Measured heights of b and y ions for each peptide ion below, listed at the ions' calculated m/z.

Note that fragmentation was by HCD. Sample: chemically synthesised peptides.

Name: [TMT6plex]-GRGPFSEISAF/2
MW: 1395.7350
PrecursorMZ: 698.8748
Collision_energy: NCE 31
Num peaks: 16
166.086 27 y1
237.123 14 y2
324.155 5 y3
372.721 3 b5²⁺
416.237 5 b6²⁺
443.293 6 b2
480.759 76 b7²⁺
500.314 2 b3
537.301 48 b8²⁺
580.817 100 b9²⁺
616.335 62 b10²⁺
831.467 3 b6
960.510 32 b7
1073.594 20 b8
1160.626 12 b9
1231.663 6 b10

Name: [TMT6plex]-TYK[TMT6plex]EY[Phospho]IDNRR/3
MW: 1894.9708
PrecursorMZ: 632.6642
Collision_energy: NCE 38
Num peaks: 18
175.119 100 y1
223.135 9 y3²⁺
280.649 2 y4²⁺
331.218 14 b1
337.191 1 y5²⁺
426.273 8 b3²⁺
445.263 50 y3
458.705 1 y6²⁺
490.794 16 b4²⁺
494.281 5 b2
560.290 3 y4
612.309 14 b5²⁺
668.851 4 b6²⁺
673.374 1 y5
726.365 58 b7²⁺
783.386 7 y9²⁺
861.437 15 b9²⁺
1451.722 1 b7

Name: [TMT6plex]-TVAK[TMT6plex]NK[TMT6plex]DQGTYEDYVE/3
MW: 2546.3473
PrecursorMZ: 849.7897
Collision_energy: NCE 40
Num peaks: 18
148.060 47 y1
247.129 35 y2
331.218 43 b1
429.794 10 b4²⁺
430.286 33 b2
486.816 8 b5²⁺
501.323 18 b3
665.445 10 b6²⁺
722.958 100 b7²⁺
786.987 15 b8²⁺
815.498 15 b9²⁺
858.581 10 b4
866.022 12 b10²⁺
947.554 8 b11²⁺
972.624 8 b5
1012.075 8 b12²⁺
1059.541 5 y14²⁺
1069.589 68 b13²⁺

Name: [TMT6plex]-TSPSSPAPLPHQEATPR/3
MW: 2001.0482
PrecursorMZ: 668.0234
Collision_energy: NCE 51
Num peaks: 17
175.119 23 y1
272.172 23 y2
331.218 42 b1
373.219 4 y3
418.250 100 b2
419.712 5 y7²⁺
444.257 18 y4
515.303 3 b3
573.299 15 y5
602.335 37 b4
689.367 65 b5
701.358 23 y6
786.419 4 b6
838.417 7 y7
857.457 16 b7
935.469 11 y8
1145.606 2 y10

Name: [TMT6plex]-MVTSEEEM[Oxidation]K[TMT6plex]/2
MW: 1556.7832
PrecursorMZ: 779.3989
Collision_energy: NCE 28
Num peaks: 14
361.211 100 b1
376.276 63 y1
460.279 82 b2
523.311 26 y2
561.327 46 b3
648.359 16 b4
652.354 28 y3
777.401 44 b5
781.396 22 y4
906.444 28 b6
997.471 12 y6
1035.487 34 b7
1098.519 30 y7
1197.587 32 y8

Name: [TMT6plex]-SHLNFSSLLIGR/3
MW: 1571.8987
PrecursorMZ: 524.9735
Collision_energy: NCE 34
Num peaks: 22
175.119 6 y1
227.634 11 b2²⁺
232.140 9 y2
284.176 16 b3²⁺
317.202 5 b1
341.198 100 b4²⁺
345.224 18 y3
414.732 21 b5²⁺
454.261 74 b2
458.248 8 b6²⁺
458.309 32 y4
501.764 4 b7²⁺
558.306 1 b8²⁺
567.345 17 b3
571.393 20 y5
658.425 43 y6
681.388 12 b4
745.457 46 y7
828.457 2 b5
892.525 22 y8
915.489 1 b6
1006.568 13 y9

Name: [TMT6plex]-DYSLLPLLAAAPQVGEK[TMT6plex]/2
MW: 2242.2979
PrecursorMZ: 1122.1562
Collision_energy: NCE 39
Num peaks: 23
345.197 26 b1
376.276 25 y1
505.318 6 y2
508.260 17 b2
562.340 34 y3
595.292 64 b3
661.408 19 y4
708.377 100 b4
789.467 2 y5
821.461 87 b5
868.530 3 y15²⁺
886.520 64 y6
918.513 6 b6
957.557 16 y7
1028.594 11 y8
1031.597 16 b7
1099.631 11 y9
1144.682 8 b8
1212.715 4 y10
1215.719 6 b9
1286.756 6 b10
1357.793 4 b11
1422.852 16 y12

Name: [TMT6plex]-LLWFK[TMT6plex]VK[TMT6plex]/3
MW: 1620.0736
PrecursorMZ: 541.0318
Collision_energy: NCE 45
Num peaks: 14
343.254 100 b1
376.276 68 y1
416.805 5 y3²⁺
456.338 70 b2
475.344 41 y2
490.339 13 y4²⁺
573.876 6 b5²⁺
583.379 15 y5²⁺
639.921 14 y6²⁺
642.418 35 b3
789.486 19 b4
832.602 5 y3
979.670 10 y4
1165.750 6 y5

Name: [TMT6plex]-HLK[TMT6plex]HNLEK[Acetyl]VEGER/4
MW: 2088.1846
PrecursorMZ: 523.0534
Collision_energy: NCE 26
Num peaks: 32
175.119 11 y1
295.151 5 y5²⁺
304.162 1 y2
325.548 7 b4³⁺
361.183 27 y3
363.562 74 b5³⁺
367.229 4 b1
380.203 7 y6²⁺
401.257 58 b6³⁺
419.289 17 b3²⁺
444.271 68 b7³⁺
444.725 3 y7²⁺
480.313 2 b2
487.819 35 b4²⁺
490.226 57 y4
500.973 100 b8³⁺
533.996 28 b9³⁺
544.840 24 b5²⁺
558.288 1 y9²⁺
577.010 13 b10³⁺
589.294 45 y5
596.017 2 b11³⁺
601.382 13 b6²⁺
626.818 3 y10²⁺
639.032 5 b12³⁺
665.903 22 b7²⁺
750.956 13 b8²⁺
759.400 27 y6
800.490 2 b9²⁺
888.442 24 y7
1001.526 4 y8
1115.569 2 y9

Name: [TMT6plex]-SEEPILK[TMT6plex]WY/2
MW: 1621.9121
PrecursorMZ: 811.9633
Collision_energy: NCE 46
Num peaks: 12
317.202 45 b1
368.160 2 y2
446.245 90 b2
575.287 100 b3
628.387 6 b7²⁺
672.340 72 b4
725.418 18 y3
785.424 45 b5
838.502 10 y4
898.508 14 b6
951.586 2 y5
1048.639 5 y6

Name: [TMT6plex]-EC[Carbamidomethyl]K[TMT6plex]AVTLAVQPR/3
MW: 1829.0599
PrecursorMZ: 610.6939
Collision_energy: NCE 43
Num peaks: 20
175.119 85 y1
272.172 55 y2
359.213 38 b1
400.230 11 y3
438.754 25 b3²⁺
474.273 53 b4²⁺
499.299 14 y4
519.243 12 b2
523.807 58 b5²⁺
570.336 29 y5
574.331 100 b6²⁺
630.873 75 b7²⁺
666.391 53 b8²⁺
683.420 19 y6
715.926 9 b9²⁺
736.434 13 y11²⁺
784.468 31 y7
883.536 12 y8
947.538 7 b4
954.573 11 y9